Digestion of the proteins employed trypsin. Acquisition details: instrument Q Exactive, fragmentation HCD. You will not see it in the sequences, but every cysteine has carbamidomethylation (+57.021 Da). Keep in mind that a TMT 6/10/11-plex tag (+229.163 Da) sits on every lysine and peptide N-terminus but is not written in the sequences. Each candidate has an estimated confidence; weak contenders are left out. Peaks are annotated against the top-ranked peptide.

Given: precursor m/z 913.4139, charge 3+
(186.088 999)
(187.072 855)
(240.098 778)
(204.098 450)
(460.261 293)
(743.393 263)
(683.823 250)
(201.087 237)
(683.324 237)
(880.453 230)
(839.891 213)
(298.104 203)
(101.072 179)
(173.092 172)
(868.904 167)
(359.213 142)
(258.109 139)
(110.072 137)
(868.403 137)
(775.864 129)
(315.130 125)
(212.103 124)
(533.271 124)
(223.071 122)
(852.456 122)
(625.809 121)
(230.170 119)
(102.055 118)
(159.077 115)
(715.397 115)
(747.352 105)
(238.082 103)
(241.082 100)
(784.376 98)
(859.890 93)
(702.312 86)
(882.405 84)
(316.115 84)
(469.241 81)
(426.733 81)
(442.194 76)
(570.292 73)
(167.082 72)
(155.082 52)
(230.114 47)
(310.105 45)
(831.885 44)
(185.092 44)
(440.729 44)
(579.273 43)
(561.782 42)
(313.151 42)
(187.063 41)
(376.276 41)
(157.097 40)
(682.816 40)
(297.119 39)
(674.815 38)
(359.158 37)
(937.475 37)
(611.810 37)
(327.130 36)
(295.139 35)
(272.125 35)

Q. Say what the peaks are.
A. 204.098 = y2 +QG, 359.213 = b1 +E, 460.261 = b2 +T, 743.393 = b4 +PW, 880.453 = b5 +H, 440.729 = b5++, 937.475 = b6 +G, 469.241 = b6++, 533.271 = b7++ +Q, 561.782 = b8++ +G, 625.809 = b9++ +Q, 683.324 = b10++ +D, 747.352 = b11++ +Q, 775.864 = b12++ +G, 839.891 = b13++ +Q, 868.403 = b14++ +G, 186.088 = y2-H2O, 187.072 = y2-NH3, 315.130 = y3-H2O, 316.115 = y3-NH3, 674.815 = b10-NH3++, 859.890 = b14-NH3++, 715.397 = a4, 852.456 = a5, 155.082 = internal GP, 157.097 = internal PS-CO, 159.077 = internal SA, 167.082 = internal PS-H2O, 173.092 = internal AE-CO, 185.092 = internal PS, 201.087 = internal AE, 212.103 = internal SAA-H2O, 230.114 = internal SAA, 240.098 = internal QE-H2O, 258.109 = internal QE, 272.125 = internal AAE, 295.139 = internal PSQ-H2O, 313.151 = internal PSQ, 359.158 = internal ESAA, 442.194 = internal PSQE, 101.072 = imm. Q, 102.055 = imm. E, 110.072 = imm. H, 230.170 = tag ion, 683.823 = b10++ 13C, 868.904 = b14++ 13C

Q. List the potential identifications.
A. ETPWHGQGQDQGQGPSQESAAEQG (prob. 0.99)